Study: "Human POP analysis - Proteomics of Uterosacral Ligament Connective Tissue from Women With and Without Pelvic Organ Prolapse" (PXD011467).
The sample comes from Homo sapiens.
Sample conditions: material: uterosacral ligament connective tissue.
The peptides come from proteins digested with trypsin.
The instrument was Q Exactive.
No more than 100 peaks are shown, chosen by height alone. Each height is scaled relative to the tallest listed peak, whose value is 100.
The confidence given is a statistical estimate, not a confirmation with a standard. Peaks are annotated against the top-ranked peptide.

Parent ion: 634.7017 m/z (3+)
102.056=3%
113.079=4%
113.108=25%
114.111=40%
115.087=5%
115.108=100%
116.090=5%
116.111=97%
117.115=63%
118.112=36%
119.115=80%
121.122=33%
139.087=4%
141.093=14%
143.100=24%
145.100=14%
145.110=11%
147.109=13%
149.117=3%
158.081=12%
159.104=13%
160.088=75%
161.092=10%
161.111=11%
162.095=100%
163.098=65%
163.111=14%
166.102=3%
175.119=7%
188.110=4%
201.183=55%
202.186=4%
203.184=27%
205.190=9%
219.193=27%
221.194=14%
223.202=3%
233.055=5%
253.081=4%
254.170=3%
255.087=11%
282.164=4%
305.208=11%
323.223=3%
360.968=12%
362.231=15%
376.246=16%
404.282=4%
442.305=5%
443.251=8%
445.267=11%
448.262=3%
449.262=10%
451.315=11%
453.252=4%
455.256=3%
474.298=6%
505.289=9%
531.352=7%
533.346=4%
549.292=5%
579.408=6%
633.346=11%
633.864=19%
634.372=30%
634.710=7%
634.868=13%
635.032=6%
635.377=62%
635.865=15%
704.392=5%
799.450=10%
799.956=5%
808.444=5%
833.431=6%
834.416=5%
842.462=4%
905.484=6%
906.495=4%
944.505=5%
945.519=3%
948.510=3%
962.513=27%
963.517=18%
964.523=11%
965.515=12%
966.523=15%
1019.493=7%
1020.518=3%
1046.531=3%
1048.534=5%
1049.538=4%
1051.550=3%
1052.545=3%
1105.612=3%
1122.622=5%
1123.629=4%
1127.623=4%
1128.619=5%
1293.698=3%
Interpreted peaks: 451.32 [y1], 442.31 [y2(2+)], 376.25 [b1], 505.29 [b2], 704.39 [b4], 833.43 [b5], 1019.49 [b7], 102.06 [immonium E], 305.21 [cleaved tag], 113.11 [reporter], 114.11 [reporter], 115.11 [reporter], 116.11 [reporter], 117.12 [reporter], 118.11 [reporter], 119.12 [reporter], 121.12 [reporter]
Possible sequences:
1) (+304.21)-AEQAEADK(+304.21)K(+304.21), 0.90
Modifications: an iTRAQ 8-plex tag on the N-terminus, an iTRAQ 8-plex tag on K8 and an iTRAQ 8-plex tag on K9; Elemental formula: C61[13C]21H140N21[15N]3O26; Monoisotopic mass: 1901.0986 Da; Cleavages seen: 6 of 8; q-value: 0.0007; Order not fixed by the main ion series: Q3-A4, A6-D7